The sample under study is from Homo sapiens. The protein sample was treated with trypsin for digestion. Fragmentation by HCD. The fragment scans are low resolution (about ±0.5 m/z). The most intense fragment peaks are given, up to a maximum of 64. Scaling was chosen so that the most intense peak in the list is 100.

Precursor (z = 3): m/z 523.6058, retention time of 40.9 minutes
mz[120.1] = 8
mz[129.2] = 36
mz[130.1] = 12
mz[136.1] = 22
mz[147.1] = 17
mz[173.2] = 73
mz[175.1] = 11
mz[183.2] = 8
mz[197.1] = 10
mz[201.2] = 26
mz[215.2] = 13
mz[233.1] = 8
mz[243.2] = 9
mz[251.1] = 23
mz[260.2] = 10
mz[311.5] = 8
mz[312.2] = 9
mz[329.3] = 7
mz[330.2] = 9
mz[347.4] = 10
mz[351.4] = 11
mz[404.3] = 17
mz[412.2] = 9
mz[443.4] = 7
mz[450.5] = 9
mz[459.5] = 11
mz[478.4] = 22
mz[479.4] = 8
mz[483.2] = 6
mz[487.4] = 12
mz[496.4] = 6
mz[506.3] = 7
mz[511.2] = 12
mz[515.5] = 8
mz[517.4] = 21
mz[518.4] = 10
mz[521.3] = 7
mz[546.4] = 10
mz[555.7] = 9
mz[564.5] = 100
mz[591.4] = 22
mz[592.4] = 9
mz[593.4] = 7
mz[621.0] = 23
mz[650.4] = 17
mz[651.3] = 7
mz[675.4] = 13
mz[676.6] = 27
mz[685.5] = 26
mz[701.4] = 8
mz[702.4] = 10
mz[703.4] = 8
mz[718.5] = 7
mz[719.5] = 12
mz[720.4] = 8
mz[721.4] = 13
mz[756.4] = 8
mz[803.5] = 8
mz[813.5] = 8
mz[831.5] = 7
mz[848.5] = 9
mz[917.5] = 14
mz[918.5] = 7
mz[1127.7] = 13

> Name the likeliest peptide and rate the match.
{"AEKASYAEQLSMLK": "secure, 99%"}

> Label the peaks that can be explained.
129.2 is y1-H2O, 136.1 is Y immonium, 147.1 is y1, 173.2 is a2, 183.2 is b2-H2O, 201.2 is b2, 243.2 is y2-NH3, 260.2 is y2, 312.2 is b3-NH3, 329.3 is b3, 478.4 is y4, 479.4 is y4+i, 487.4 is b5, 546.4 is b10²⁺, 591.4 is y5, 592.4 is y5+i, 621.0 is y11²⁺, 650.4 is b6, 651.3 is b6+i, 702.4 is y6-NH3, 719.5 is y6, 721.4 is b7, 831.5 is y7-NH3, 848.5 is y7

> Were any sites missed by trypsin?
The count is 1, after K3.

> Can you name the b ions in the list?
b2, b3, b5, b6, b7 and b10.

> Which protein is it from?
Nuclear mitotic apparatus protein 1 (NUMA1, Q14980), residues 1428 to 1441.